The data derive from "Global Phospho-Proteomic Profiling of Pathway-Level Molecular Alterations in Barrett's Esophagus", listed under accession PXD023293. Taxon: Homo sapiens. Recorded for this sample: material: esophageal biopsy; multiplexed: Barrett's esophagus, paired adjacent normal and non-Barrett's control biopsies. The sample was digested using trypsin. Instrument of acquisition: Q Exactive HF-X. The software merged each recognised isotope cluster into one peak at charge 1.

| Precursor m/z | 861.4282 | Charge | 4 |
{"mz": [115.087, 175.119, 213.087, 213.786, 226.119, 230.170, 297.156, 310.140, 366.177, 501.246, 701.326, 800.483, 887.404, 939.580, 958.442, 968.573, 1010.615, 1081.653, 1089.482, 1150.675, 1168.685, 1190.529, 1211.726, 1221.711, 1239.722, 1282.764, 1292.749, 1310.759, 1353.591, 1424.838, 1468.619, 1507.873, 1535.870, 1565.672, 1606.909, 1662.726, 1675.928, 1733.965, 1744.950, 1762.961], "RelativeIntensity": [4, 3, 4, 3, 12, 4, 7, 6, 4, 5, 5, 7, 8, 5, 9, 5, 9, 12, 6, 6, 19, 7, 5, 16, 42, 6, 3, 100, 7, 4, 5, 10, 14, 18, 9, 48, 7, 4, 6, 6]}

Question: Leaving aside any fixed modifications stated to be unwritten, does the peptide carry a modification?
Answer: Yes. What should be reported: a TMT 6/10/11-plex tag on the N-terminus and a TMT 6/10/11-plex tag on K1.

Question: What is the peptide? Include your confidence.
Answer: {"[TMT6plex]-K[TMT6plex]QSHAASAAPQASSPPDYTMAWAEYYR": "very high, 99%"}

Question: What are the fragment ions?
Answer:
- b(9)+, 1310.759
- y(13)+, 1662.726
- b(8)+, 1239.722
- b(7)+, 1168.685
- y(12)+, 1565.672
- b(8)-H2O+, 1221.711
- b(11)+, 1535.870
- b(6)+, 1081.653
- internal PQ, 226.119
- a(11)+, 1507.873
- b(12)+, 1606.909
- b(5)+, 1010.615
- y(7)+, 958.442
- y(6)+, 887.404
- internal APQ, 297.156
- y(10)+, 1353.591
- b(13)-H2O+, 1675.928
- y(9)+, 1190.529
- a(9)+, 1282.764
- b(14)-H2O+, 1762.961
- y(8)+, 1089.482
- b(7)-H2O+, 1150.675
- internal PPD, 310.140
- y(5)+, 701.326
- b(4)+, 939.580
- a(8)+, 1211.726
- y(3)+, 501.246
- y(11)+, 1468.619
- intact tag, 230.170
- internal PD, 213.087
- y(1)+, 175.119
- b(9)-H2O+, 1292.749

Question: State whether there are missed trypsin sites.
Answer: The peptide has 1, after K1.